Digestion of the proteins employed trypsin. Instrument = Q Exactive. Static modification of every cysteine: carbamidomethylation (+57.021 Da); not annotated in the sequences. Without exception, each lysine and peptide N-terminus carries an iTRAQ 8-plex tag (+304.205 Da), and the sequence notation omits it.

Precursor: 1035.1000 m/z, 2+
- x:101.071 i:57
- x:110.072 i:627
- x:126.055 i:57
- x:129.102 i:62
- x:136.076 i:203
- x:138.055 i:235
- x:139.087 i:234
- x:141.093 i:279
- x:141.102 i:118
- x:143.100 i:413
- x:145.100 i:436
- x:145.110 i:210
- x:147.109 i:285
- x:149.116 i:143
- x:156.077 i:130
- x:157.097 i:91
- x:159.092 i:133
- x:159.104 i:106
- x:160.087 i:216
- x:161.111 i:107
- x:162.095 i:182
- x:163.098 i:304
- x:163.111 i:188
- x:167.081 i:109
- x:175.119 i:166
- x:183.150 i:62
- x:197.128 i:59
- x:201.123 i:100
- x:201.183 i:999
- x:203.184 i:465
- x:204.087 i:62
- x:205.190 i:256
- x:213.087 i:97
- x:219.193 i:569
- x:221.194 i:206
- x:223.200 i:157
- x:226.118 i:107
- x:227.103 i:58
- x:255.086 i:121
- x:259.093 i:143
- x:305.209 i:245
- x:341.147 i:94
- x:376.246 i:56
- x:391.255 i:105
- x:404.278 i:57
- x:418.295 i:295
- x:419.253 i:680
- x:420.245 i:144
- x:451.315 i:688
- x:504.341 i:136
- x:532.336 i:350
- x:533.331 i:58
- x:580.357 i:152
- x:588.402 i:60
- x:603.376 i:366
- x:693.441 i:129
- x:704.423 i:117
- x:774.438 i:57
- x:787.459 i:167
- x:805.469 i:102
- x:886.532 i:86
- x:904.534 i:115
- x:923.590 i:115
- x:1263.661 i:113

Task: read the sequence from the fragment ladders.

In neutral form, the 2+ precursor at m/z 1035.1000 has a mass of 2068.185 Da.

y ions in order from the C-terminus, measured from water plus a proton (19.018):
y1 451.315: +432.297 = K(+304.21)
y2 580.357: +129.042 = E
y3 693.441: +113.084 = L/I
What is left from the last y ion to MH+: 1375.75 = a gap, not read here

Stepping through the b ions from the N-terminus, beginning from a proton (1.007):
b1 419.253: +418.246 = N with the terminal +304.21
b2 532.336: +113.083 = L/I
b3 603.376: +71.040 = A
b4 704.423: +101.047 = T
b5 805.469: +101.046 = T
b6 904.534: +99.065 = V
b? 1263.661: +359.127 = a gap, not read here

b 1263.661 plus y 693.441 differs from the neutral mass plus two protons by 113.10 = L/I

Sequence with mass gaps: NLATTV[359.127]LLEK. L stands for leucine or isoleucine, which have the same mass.

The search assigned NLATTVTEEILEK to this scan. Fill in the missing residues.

The gap of 359.127 is TEE, calculated 359.133.
Total: 2068.188 Da calculated, 2068.185 Da from the precursor.

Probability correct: 0.99
Labelled peaks: 451.32 is y1+, 580.36 is y2+, 693.44 is y3+, 419.25 is b1+, 532.34 is b2+, 603.38 is b3+, 704.42 is b4+, 805.47 is b5+, 904.53 is b6+, 1263.66 is b9+, 787.46 is b5-H2O+, 886.53 is b6-H2O+, 391.26 is a1+, 504.34 is a2+, 305.21 is cleaved tag